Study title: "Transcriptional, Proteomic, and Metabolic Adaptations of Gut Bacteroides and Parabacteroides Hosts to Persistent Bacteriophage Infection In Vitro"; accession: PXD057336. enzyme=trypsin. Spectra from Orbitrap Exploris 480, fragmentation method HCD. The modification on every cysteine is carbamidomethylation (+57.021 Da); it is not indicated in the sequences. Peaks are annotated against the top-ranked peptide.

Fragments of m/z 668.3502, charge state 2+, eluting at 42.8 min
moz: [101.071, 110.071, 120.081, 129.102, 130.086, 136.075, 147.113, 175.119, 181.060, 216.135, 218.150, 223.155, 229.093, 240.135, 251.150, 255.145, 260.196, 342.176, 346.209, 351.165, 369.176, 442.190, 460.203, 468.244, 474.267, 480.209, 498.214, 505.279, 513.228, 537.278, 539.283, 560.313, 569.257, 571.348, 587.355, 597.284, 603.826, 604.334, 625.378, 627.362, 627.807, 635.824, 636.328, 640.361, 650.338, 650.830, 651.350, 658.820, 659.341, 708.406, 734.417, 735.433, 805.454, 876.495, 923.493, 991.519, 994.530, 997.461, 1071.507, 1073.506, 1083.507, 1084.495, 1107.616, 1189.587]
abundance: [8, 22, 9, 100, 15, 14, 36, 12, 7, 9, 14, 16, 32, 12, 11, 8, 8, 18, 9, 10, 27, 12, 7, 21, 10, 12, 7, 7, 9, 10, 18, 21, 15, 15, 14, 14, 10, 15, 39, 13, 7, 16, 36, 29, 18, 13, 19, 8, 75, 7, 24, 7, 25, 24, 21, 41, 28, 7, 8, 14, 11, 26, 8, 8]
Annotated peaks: y1 +K at 147.113, y2 +A at 218.150, y3 +Q at 346.209, y4 +Q at 474.267, y5 +L at 587.355, y6 +F at 734.417, y7 +A at 805.454, y8 +A at 876.495, y9 +D at 991.519, y10²⁺ +K at 560.313, y11²⁺ +S at 603.826, b4 at 460.203, b11 at 1189.587, y1-H2O at 129.102, y1-NH3 at 130.086, b4-H2O at 442.190, b5-H2O at 513.228, parent-H2O²⁺ at 659.341, Imm-Q at 101.071, Imm-F at 120.081
Shortlist:
1) ESKDAAFLQQAK [0.99]
Formula: C58H94N16O20
Order not shown by the fragments: none